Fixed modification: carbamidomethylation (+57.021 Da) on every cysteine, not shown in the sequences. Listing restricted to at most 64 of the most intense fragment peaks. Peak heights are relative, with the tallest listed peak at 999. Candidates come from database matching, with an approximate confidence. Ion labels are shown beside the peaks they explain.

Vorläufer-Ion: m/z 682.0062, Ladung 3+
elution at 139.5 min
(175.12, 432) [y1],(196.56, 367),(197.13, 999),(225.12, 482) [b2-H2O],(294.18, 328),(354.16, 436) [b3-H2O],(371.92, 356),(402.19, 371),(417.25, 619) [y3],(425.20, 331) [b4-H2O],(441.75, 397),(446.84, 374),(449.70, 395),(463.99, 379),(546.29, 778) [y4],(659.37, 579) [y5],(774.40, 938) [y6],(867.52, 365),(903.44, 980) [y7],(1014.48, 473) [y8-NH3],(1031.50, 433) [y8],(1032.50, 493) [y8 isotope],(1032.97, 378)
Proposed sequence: ELEAQLSELQEDLELER
Confidence in the match: probable, 90%
Runners-up: none
Modifications: none
Share of listed intensity explained: 60%
Protein match: Myosin-9 (MYH9, A0A671YF00)
Location: 1120-1136
Taxon: Sparus aurata
Order not shown by the fragments: E1-L9, L15-E16

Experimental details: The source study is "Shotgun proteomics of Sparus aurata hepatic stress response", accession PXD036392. Sample organism: Sparus aurata. Label-free shotgun proteomics of gilthead seabream liver to characterise the hepatic stress response. Three separate trials (overcrowding, repeated net handling with air exposure, and hypoxia) each compared a control group with a challenged group in triplicate tanks, with two fish sampled per tank. Conditions of this sample: material: liver; trial: overcrowding; time: 54 days. Peptides were generated by digestion with trypsin. Spectrometer: Q Exactive.